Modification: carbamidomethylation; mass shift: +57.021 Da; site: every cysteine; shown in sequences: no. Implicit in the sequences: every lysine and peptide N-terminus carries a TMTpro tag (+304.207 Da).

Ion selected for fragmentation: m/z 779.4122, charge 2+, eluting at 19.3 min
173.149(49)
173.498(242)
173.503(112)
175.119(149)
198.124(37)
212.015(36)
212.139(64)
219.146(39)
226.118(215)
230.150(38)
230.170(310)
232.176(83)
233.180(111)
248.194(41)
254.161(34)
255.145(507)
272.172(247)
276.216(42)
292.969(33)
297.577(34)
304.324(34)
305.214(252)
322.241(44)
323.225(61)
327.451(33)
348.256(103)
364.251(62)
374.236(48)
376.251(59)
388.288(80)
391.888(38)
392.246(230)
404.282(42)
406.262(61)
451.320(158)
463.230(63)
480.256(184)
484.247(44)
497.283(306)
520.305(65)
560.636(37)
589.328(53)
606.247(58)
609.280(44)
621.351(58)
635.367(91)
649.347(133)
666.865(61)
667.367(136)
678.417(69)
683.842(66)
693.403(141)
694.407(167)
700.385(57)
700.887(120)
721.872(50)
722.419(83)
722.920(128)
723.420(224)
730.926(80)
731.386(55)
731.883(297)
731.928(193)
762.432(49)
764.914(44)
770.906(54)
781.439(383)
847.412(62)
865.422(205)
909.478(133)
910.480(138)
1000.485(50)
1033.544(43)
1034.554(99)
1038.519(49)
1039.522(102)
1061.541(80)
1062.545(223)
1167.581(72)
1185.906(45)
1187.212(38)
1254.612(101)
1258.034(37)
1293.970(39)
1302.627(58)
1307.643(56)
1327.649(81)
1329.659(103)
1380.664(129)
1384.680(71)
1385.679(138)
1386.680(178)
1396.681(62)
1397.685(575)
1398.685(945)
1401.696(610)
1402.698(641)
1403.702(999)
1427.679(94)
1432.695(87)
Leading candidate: SQEESPVPQPR
ID confidence: 0.99
Elemental formula: C60[13C]7H109N17[15N]2O23
Precursor mass error: -1.3 ppm
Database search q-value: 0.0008
Peak annotations: y1 (175.12); y2 (272.17); y4 (497.28); y6 (693.40); y8 (909.48); y9 (1038.52); b1 (392.25); b2 (520.31); b3 (649.35); b5 (865.42); b7 (1061.54); y2-H2O (254.16); y2-NH3 (255.15); y4-NH3 (480.26); y7-H2O (762.43); b5-H2O (847.41); a1 (364.25); a3 (621.35); a7 (1033.54); precursor-NH3(2+) (770.91); intact tag (305.21); y8 13C (910.48)

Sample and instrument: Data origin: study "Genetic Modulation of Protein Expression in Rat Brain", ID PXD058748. Sample organism: Rattus norvegicus. Sample details: material: whole brain. Digestion protease: trypsin. MS2 spectra: HCD, acquired on Orbitrap Fusion.